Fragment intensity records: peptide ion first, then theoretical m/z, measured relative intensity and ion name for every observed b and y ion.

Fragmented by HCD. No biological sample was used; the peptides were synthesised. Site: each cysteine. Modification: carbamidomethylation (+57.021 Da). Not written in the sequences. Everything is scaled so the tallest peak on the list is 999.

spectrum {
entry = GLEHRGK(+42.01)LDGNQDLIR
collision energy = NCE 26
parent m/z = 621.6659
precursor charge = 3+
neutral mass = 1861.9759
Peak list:
[171.113,180] b2
[175.119,140] y1
[288.203,30] y2
[300.155,30] b3
[401.287,180] y3
[410.725,460] b7++
[467.267,350] b8++
[516.314,140] y4
[522.278,110] y9++
[524.780,729] b9++
[553.291,160] b10++
[610.313,270] b11++
[644.373,150] y5
[674.342,140] b12++
[713.892,230] y12++
[731.855,330] b13++
[758.416,50] y6
[782.421,839] y13++
[788.397,160] b14++
[815.437,440] y7
[820.442,60] b7
[844.939,110] b15++
[846.942,999] y14++
[930.464,360] y8
[1043.548,100] y9
}

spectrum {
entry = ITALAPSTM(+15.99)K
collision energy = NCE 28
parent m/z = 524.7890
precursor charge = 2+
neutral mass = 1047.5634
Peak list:
[147.113,20] y1
[215.139,440] b2
[286.176,270] b3
[290.144,40] y5++
[294.148,30] y2
[325.663,40] y6++
[382.205,30] y7++
[395.196,40] y3
[399.260,100] b4
[417.723,30] y8++
[468.247,40] y9++
[470.297,70] b5
[482.228,30] y4
[579.281,999] y5
[650.318,639] y6
[763.402,300] y7
[834.439,749] y8
[935.487,260] y9
}

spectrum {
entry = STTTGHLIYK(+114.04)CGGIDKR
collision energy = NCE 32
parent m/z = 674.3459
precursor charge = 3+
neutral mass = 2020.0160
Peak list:
[175.119,220] y1
[189.087,250] b2
[303.214,999] y2
[403.203,150] y7++
[418.241,120] y3
[524.272,160] y8++
[531.325,80] y4
[585.263,150] b6
[588.346,170] y5
[605.803,190] y9++
[608.820,60] b10++
[645.368,609] y6
[662.346,150] y10++
[698.347,300] b7
[718.888,160] y11++
[787.417,250] y12++
[805.398,729] y7
[811.431,300] b8
[815.928,230] y13++
[866.452,270] y14++
[916.975,519] y15++
[974.494,220] b9
[1047.536,190] y8
[1210.600,290] y9
[1323.684,130] y10
}

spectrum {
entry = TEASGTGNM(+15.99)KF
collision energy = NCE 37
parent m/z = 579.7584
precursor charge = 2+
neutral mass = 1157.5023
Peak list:
[166.086,30] y1
[231.098,999] b2
[294.181,130] y2
[302.135,140] b3
[389.167,20] b4
[441.217,80] y3
[555.260,40] y4
[612.281,110] y5
[713.329,60] y6
[770.350,150] y7
[857.382,160] y8
[928.419,210] y9
}

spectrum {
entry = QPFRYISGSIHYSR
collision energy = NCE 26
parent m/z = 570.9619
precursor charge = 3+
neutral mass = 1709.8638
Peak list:
[175.119,320] y1
[262.151,90] y2
[281.640,549] y4++
[338.182,150] y5++
[381.698,70] y6++
[410.209,120] y7++
[425.214,430] y3
[453.725,170] y8++
[510.267,90] y9++
[562.273,999] y4
[643.836,80] b11++
[743.383,230] y12++
[762.389,90] y6
[791.910,160] y13++
[819.411,100] y7
[906.443,240] y8
[1019.527,140] y9
[1149.605,30] b10
}

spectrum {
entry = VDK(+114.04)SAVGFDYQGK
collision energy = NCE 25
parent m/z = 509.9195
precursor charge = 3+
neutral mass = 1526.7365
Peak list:
[147.113,20] y1
[204.134,90] y2
[215.103,70] b2
[305.645,20] y5++
[308.158,50] b5++
[332.193,60] y3
[357.693,30] b6++
[379.179,130] y6++
[386.203,20] b7++
[407.690,60] y7++
[457.224,90] y8++
[495.256,210] y4
[517.251,20] b9++
[544.273,20] b4
[610.283,659] y5
[615.310,450] b5
[657.328,120] y11++
[714.378,170] b6
[714.841,100] y12++
[757.352,240] y6
[771.400,160] b7
[814.373,999] y7
[913.441,80] y8
[984.479,20] y9
[1033.495,10] b9
[1071.510,20] y10
}

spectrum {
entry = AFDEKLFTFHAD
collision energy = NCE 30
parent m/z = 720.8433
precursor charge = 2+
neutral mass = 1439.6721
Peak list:
[219.113,460] b2
[334.140,649] b3
[342.141,849] y3
[463.182,350] b4
[489.209,310] y4
[489.756,220] y8++
[554.277,210] y9++
[590.257,529] y5
[591.277,220] b5
[611.791,579] y10++
[618.806,939] b10++
[654.325,480] b11++
[685.325,410] y11++
[704.361,460] b6
[737.325,789] y6
[850.409,999] y7
[851.430,619] b7
[952.477,260] b8
[978.504,390] y8
[1099.546,779] b9
[1107.547,260] y9
[1222.574,370] y10
}

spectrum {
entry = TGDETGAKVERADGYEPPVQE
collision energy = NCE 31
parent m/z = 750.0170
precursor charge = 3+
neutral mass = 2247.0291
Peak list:
[148.060,180] y1
[274.103,20] b3
[276.119,230] y2
[403.146,20] b4
[472.240,30] y4
[569.293,200] y5
[665.815,60] b13++
[694.326,30] b14++
[760.347,10] b8
[775.858,130] b15++
[840.379,999] b16++
[859.416,40] b9
[888.905,290] b17++
[923.453,40] y17++
[937.432,110] b18++
[986.966,220] b19++
[987.974,40] y18++
[988.458,20] b10
[1050.995,30] b20++
[1679.751,60] b16
}

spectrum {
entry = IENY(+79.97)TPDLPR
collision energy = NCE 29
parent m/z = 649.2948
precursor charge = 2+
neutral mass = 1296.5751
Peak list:
[175.119,100] y1
[243.134,370] b2
[272.172,260] y2
[299.171,40] y5++
[357.177,90] b3
[385.256,370] y3
[528.232,150] y8++
[597.336,999] y5
[600.207,90] b4
[698.383,410] y6
[941.413,280] y7
[1055.456,779] y8
[1184.498,90] y9
}

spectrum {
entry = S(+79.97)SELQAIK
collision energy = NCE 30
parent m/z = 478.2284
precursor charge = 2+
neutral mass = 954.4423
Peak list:
[147.113,999] y1
[255.038,80] b2
[260.197,250] y2
[331.234,380] y3
[459.293,450] y4
[572.377,709] y5
[701.419,230] y6
}